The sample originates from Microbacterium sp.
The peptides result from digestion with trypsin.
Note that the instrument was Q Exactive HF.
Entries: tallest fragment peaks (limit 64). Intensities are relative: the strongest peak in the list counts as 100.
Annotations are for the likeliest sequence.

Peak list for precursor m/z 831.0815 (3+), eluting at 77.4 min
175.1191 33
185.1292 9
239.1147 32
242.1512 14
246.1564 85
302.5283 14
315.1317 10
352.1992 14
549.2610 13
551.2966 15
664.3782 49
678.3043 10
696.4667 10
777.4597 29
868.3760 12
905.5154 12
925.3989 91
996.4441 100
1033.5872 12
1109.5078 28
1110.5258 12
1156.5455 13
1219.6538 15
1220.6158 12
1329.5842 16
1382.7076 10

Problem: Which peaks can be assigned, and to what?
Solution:
175.1191 y1+
246.1564 y2+
549.2610 y5+
678.3043 y6+
868.3760 y7+
925.3989 y8+
996.4441 y9+
1109.5078 y10+
1329.5842 y12+
239.1147 b2+
352.1992 b3+
551.2966 b5+
664.3782 b6+
777.4597 b7+
905.5154 b8+
1033.5872 b9+
1219.6538 b11+
1382.7076 b12+
185.1292 int IA
242.1512 int QI
315.1317 int QEG

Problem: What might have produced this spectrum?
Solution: THIAQILQQEGYIAGW[Trp->Kynurenin]ETSDAR
P(correct): 0.90
Could also be: nothing close

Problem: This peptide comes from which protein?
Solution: Small ribosomal subunit protein uS8 (rpsH, A0A4Y4B6G3, Microbacterium maritypicum), residues 34 to 55.

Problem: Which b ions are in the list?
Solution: b2, b3, b5, b6, b7, b8, b9, b11 and b12.